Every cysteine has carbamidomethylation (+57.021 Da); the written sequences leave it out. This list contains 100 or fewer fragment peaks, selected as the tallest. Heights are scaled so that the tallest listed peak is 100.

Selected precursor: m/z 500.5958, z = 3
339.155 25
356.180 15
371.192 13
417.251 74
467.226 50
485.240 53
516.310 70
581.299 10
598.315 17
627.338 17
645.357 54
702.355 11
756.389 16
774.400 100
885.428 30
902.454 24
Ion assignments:
y3 417.251
y4 516.310
y5 645.357
y6 774.400
y7 902.454
b4 485.240
b5 598.315
y5-H2O 627.338
y6-H2O 756.389
y7-NH3 885.428
b4-H2O 467.226
b5-NH3 581.299
internal-QEI 371.192
Best match: QVQEIQEEVLER
Assignment confidence: secure
Lower-ranked matches: none in contention
Elemental formula: C63H106N18O24
Precursor error: +1.9 ppm
Share of listed intensity explained: 91%
Bonds covered: 6 of 11
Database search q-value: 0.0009
Neutral mass: 1498.766 Da

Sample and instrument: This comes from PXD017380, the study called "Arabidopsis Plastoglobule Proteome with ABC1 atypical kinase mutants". The origin of the sample is Arabidopsis thaliana. Sample conditions: strain: Col-0; time: 2.5 weeks growth; medium: soil, 16 hour photoperiod. The enzyme used for digestion was trypsin. Acquisition was done on Q Exactive.